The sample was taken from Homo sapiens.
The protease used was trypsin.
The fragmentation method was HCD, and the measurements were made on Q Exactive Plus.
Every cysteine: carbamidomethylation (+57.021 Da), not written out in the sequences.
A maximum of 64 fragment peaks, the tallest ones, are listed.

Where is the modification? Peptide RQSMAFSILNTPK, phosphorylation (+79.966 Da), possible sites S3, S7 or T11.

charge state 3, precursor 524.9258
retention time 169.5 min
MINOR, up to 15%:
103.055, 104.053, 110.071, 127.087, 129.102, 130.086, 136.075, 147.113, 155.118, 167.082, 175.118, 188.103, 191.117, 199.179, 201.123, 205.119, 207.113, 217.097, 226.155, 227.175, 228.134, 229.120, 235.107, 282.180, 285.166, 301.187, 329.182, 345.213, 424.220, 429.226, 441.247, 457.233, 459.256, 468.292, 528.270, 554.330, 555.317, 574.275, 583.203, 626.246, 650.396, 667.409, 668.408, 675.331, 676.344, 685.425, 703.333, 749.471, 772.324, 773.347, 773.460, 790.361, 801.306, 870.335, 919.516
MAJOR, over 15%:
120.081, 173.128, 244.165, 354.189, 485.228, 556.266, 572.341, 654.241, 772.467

ion(s): b_5 at 654.241, y_7 at 772.467 and b_6 at 801.306 | fits: S3 | does not fit: S7. The observation of y_5 at 572.341, b_5 at 654.241 and y_7 at 772.467 is consistent with S3 and inconsistent with T11. The modification sits at S3, so the peptide is RQS(ph)MAFSILNTPK.

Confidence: secure, 99%
Fragment matches:
104.053 → immonium M
120.081 → immonium F
129.102 → y_1-H2O
130.086 → y_1-NH3
147.113 → y_1
173.128 → internal SI-CO
199.179 → internal IL-CO
201.123 → internal SI
207.113 → internal FS-CO
217.097 → internal FS-H2O
226.155 → y_2-H2O
227.175 → internal IL
228.134 → internal LN
235.107 → internal FS
244.165 → y_2
285.166 → b_2
329.182 → internal LNT
345.213 → y_3
354.189 → b_3-H3PO4
441.247 → y_4-H2O
459.256 → y_4
485.228 → b_4-H3PO4
554.330 → y_5-H2O
555.317 → y_5-NH3
556.266 → b_5-H3PO4
572.341 → y_5
583.203 → b_4
626.246 → a_5
654.241 → b_5
667.409 → y_6-H2O
685.425 → y_6
703.333 → b_6-H3PO4
772.467 → y_7
790.361 → b_7-H3PO4
801.306 → b_6
870.335 → b_7-H2O
919.516 → y_8